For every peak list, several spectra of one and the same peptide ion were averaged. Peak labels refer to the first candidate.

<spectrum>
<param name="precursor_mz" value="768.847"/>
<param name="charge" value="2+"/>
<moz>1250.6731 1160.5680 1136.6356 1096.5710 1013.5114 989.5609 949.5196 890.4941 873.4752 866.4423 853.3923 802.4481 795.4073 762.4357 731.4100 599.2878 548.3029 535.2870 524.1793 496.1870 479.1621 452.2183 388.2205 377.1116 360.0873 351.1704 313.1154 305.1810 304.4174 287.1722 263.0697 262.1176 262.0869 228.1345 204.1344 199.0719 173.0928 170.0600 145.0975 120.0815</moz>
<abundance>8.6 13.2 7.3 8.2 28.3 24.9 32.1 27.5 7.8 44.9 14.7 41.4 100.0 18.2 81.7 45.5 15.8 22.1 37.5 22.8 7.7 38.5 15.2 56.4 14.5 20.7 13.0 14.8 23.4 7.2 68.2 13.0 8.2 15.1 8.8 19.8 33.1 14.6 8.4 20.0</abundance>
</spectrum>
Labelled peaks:
795.4073  y7
731.4100  y7-CH4SO
263.0697  b2
377.1116  b3
599.2878  y5
866.4423  y8
802.4481  y8-CH4SO
452.2183  y4
524.1793  b4
949.5196  y9-CH4SO
1013.5114  y9
496.1870  a4
535.2870  y5-CH4SO
351.1704  y3
120.0815  imm F
199.0719  b2-CH4SO
388.2205  y4-CH4SO
360.0873  b3-NH3
1160.5680  y10
313.1154  b3-CH4SO
262.1176  internal-NF
204.1344  y2
1096.5710  y10-CH4SO
287.1722  y3-CH4SO
Shortlist:
1) M(+15.99)DNFFAPVFTM(+15.99)GK (firm, 99%)
Modified residues: oxidation on M1 and oxidation on M11; Elemental formula: C70H101N15O20S2; Calculated mass: 1535.6789 Da; Explained intensity: 76%; Bond coverage: 9 of 12

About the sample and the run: The sample material stems from Escherichia coli. Acquired with HCD fragmentation.